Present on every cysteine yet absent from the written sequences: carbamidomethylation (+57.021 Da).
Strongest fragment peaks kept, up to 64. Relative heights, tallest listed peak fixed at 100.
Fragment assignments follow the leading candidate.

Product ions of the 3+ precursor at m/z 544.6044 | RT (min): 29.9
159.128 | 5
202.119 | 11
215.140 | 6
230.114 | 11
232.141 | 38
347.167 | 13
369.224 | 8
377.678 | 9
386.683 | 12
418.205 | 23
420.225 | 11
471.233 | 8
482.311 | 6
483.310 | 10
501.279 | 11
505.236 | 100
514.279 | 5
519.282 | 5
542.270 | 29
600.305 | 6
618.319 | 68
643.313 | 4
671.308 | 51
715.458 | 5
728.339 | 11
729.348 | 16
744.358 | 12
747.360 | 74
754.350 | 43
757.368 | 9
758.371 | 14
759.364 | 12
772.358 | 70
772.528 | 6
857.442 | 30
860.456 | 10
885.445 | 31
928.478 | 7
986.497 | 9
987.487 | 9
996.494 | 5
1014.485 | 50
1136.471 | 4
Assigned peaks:
m/z 232.14: y2 +GR
m/z 347.17: y3 +D
m/z 418.21: y4 +A
m/z 505.24: y5 +S
m/z 618.32: y6 +L
m/z 747.36: y7 +E
m/z 860.46: y8 +L
m/z 471.23: b4
m/z 542.27: b5 +A
m/z 671.31: b6 +E
m/z 772.36: b7 +T
m/z 386.68: b7++
m/z 885.45: b8 +L
m/z 1014.49: b9 +E
m/z 729.35: b14++
m/z 600.31: y6-H2O
m/z 754.35: b7-H2O
m/z 377.68: b7-H2O++
m/z 643.31: a6
m/z 857.44: a8
m/z 215.14: int TL
Best hit: RQEGAETLELSADGR (0.99)
Chemical formula: C65H110N22O27
Intensity explained: 79%
Cleavages seen: 11 of 14
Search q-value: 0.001
From protein: Vesicular glutamate transporter 1 (Slc17a7, Q62634)
Stretches of unproven order: R1-G4

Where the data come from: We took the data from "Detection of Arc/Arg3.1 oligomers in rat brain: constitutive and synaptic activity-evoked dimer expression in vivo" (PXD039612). The biological material was derived from Rattus norvegicus. enzyme=trypsin. How were the spectra acquired? On Orbitrap Exploris 480, using HCD.